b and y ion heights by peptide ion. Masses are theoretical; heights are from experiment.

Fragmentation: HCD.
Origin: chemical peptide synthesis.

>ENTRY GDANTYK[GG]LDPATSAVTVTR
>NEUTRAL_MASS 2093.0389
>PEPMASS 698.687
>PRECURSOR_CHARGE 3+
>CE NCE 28
173.06 (int. 6) (b2)
175.12 (int. 8) (y1)
244.09 (int. 10) (b3)
276.17 (int. 5) (y2)
358.14 (int. 5) (b4)
375.24 (int. 11) (y3)
417.74 (int. 4) (y8^2)
459.18 (int. 10) (b5)
476.28 (int. 49) (y4)
501.78 (int. 48) (y10^2)
546.75 (int. 6) (b9^2)
559.30 (int. 4) (y11^2)
575.35 (int. 69) (y5)
595.28 (int. 4) (b10^2)
622.25 (int. 8) (b6)
630.80 (int. 6) (b11^2)
646.39 (int. 46) (y6)
681.32 (int. 7) (b12^2)
724.84 (int. 3) (b13^2)
733.42 (int. 86) (y7)
736.91 (int. 13) (y13^2)
818.44 (int. 15) (y14^2)
834.47 (int. 100) (y8)
864.38 (int. 16) (b7)
868.96 (int. 8) (y15^2)
905.51 (int. 22) (y9)
925.98 (int. 7) (y16^2)
961.50 (int. 8) (y17^2)
977.47 (int. 12) (b8)
1002.56 (int. 59) (y10)
1092.50 (int. 40) (b9)
1117.58 (int. 17) (y11)
1230.67 (int. 11) (y12)
1260.59 (int. 11) (b11)

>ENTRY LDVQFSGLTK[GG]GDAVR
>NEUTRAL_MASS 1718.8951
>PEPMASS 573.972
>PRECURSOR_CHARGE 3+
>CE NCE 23
175.12 (int. 3) (y1)
229.12 (int. 40) (b2)
274.19 (int. 2) (y2)
328.19 (int. 14) (b3)
345.22 (int. 7) (y3)
380.21 (int. 11) (y6^2)
430.73 (int. 24) (y7^2)
456.25 (int. 8) (b4)
460.25 (int. 6) (y4)
487.27 (int. 3) (y8^2)
515.79 (int. 11) (y9^2)
517.27 (int. 34) (y5)
559.30 (int. 31) (y10^2)
602.32 (int. 4) (b10^2)
603.31 (int. 6) (b5)
632.84 (int. 75) (y11^2)
688.35 (int. 36) (b12^2)
690.35 (int. 2) (b6)
696.87 (int. 51) (y12^2)
746.40 (int. 100) (y13^2)
759.41 (int. 9) (y6)
803.91 (int. 62) (y14^2)
860.46 (int. 15) (y7)
961.50 (int. 3) (b9)
973.54 (int. 1) (y8)
1030.56 (int. 4) (y9)
1117.60 (int. 6) (y10)
1264.66 (int. 4) (y11)

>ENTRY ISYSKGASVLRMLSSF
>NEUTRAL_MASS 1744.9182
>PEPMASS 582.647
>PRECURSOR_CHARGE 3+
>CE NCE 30
166.09 (int. 100) (y1)
201.12 (int. 18) (b2)
253.12 (int. 32) (y2)
340.15 (int. 5) (y3)
364.19 (int. 2) (b3)
451.22 (int. 4) (b4)
579.31 (int. 2) (b5)
581.83 (int. 7) (b11^2)
636.34 (int. 2) (b6)
647.35 (int. 22) (b12^2)
648.36 (int. 12) (y12^2)
691.88 (int. 11) (y13^2)
703.89 (int. 17) (b13^2)
707.37 (int. 3) (b7)
740.38 (int. 8) (y6)
747.41 (int. 24) (b14^2)
773.41 (int. 28) (y14^2)
790.93 (int. 19) (b15^2)
794.40 (int. 5) (b8)
816.92 (int. 50) (y15^2)
853.46 (int. 11) (y7)
893.47 (int. 3) (b9)
952.53 (int. 3) (y8)
1039.56 (int. 4) (y9)
1110.60 (int. 2) (y10)
1167.62 (int. 10) (y11)
1293.70 (int. 2) (b12)
1295.71 (int. 1) (y12)

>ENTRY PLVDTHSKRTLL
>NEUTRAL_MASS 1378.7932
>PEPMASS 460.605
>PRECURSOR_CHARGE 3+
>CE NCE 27
132.10 (int. 11) (y1)
211.14 (int. 27) (b2)
310.21 (int. 3) (b3)
332.18 (int. 4) (b6^2)
359.23 (int. 4) (y6^2)
375.69 (int. 1) (b7^2)
425.24 (int. 17) (b4)
427.76 (int. 9) (y7^2)
478.29 (int. 54) (y8^2)
502.33 (int. 2) (y4)
526.29 (int. 2) (b5)
535.80 (int. 18) (y9^2)
585.34 (int. 100) (y10^2)
624.86 (int. 2) (b11^2)
630.43 (int. 5) (y5)
641.88 (int. 85) (y11^2)
717.46 (int. 18) (y6)
854.52 (int. 2) (y7)
955.57 (int. 2) (y8)
1070.60 (int. 2) (y9)